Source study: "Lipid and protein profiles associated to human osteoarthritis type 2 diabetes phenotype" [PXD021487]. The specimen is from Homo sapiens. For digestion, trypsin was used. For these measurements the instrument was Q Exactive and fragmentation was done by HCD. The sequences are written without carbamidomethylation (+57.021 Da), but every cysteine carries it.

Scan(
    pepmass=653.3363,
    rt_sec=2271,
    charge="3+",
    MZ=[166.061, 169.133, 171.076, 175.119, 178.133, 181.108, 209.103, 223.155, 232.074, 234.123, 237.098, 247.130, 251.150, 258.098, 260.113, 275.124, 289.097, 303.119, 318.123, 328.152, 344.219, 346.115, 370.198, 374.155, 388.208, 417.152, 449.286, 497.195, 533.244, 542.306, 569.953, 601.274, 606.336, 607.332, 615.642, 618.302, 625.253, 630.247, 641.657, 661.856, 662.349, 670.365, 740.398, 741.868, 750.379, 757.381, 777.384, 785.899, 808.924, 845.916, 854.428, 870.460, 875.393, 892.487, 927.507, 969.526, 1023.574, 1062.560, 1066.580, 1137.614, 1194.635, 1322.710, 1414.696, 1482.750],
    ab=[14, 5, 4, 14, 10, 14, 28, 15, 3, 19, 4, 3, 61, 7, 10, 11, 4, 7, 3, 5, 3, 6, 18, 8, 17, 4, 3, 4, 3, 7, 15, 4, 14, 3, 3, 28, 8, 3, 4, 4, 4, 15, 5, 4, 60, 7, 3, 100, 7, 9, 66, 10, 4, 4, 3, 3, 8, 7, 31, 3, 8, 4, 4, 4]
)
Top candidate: LHHACQGAPVLRPSVCR [99%]
Modified residues: only the fixed ones
Theoretical neutral mass: 1956.9887 Da
Precursor error: -0.8 ppm
Share of listed intensity explained: 77%
Bonds covered: 9 of 16
Protein: Fibroblast growth factor-binding protein 2 (FGFBP2, Q9BYJ0)
Residues: 102-118
Precursor neutral mass: 1956.987 Da
Stretches of unproven order: G7-A8, P9-R12, P13-C16
Peak identities:
ion	m/z
y1	175.119
HA-CO internal	181.108
HA internal	209.103
a2	223.155
AC internal	232.074
HH-CO internal	247.130
b2	251.150
HH internal	275.124
CQ internal	289.097
y2-NH3	318.123
CQG internal	346.115
b3-H2O	370.198
b3	388.208
ACQG internal	417.152
HACQ internal	497.195
y9^2+	542.306
y15^3+	569.953
y11^2+	606.336
y16^3+	615.642
y5	618.302
y12^2+	670.365
y13-NH3^2+	741.868
y13^2+	750.379
y6-NH3	757.381
y14-NH3^2+	777.384
y14^2+	785.899
y15-NH3^2+	845.916
y15^2+	854.428
y7-NH3	870.460
b8	875.393
y8-NH3	969.526
y9-NH3	1066.580
y10-NH3	1137.614
y11-NH3	1194.635